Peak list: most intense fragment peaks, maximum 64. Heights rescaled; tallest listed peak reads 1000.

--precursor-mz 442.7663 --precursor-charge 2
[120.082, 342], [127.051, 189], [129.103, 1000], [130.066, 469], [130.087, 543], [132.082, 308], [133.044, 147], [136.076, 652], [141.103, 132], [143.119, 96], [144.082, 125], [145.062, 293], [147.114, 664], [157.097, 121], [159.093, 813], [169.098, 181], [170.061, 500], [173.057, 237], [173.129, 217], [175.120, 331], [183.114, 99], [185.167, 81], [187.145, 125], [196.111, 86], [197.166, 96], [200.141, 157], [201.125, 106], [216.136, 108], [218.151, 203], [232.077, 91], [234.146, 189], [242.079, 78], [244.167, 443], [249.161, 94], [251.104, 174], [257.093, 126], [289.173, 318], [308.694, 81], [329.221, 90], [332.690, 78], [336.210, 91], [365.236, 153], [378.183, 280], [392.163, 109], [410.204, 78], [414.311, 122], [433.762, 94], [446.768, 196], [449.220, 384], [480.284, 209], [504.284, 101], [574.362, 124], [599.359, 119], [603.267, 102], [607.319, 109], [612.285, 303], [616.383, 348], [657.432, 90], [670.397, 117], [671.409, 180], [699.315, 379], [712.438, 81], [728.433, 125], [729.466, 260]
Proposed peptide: [Formyl]-KGPGGVTIK
Confidence: 85%
Elemental formula: C39H69N11O12 | Precursor mass error: +6.0 ppm | Matched intensity: 22% | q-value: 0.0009 | Observed mass: 883.518 Da
Labelled peaks: 129.10 a1; 130.09 y1-NH3; 147.11 y1; 157.10 b1; 196.11 b2-H2O; 336.21 y7++; 433.76 precursor-H2O++; 574.36 y6; 607.32 b7-H2O; 671.41 y7; 728.43 y8

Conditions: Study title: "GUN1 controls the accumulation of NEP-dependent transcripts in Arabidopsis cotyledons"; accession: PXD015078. The sample derives from Arabidopsis thaliana. Sample details: strain: Col-0; genotype: wild type; material: seedlings (cotyledons); treatment: lincomycin; time: 6 days after sowing; extract: soluble protein fraction. The peptides come from proteins digested with trypsin. These spectra were measured on Q Exactive.